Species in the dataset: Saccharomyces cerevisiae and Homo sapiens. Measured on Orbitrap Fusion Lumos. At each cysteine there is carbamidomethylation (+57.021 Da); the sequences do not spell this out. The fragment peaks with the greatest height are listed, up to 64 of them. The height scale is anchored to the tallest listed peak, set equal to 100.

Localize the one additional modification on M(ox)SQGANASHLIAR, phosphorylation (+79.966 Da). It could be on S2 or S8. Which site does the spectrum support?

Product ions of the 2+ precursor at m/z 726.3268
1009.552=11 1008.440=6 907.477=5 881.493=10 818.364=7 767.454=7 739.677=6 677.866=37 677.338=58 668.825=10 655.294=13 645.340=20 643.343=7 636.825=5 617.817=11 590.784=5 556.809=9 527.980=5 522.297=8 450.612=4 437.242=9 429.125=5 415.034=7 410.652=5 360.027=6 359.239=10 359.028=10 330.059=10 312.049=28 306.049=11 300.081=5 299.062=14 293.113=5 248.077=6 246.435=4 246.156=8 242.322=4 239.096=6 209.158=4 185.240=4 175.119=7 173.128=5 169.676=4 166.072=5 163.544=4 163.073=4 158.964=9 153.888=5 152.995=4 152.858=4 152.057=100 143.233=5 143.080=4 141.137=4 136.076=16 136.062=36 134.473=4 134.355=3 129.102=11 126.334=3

It sits on S2: M(ox)S(ph)QGANASHLIAR. Supporting ion data: y7 at 767.454, y8 at 881.493 and y10 at 1009.552. Fit: S2, not S8.

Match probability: 0.99
Fragment assignments: y1 = 175.12, y2 = 246.16, y3 = 359.24, p-98^2 = 677.34, y7 = 767.45, y8 = 881.49, y10 = 1009.55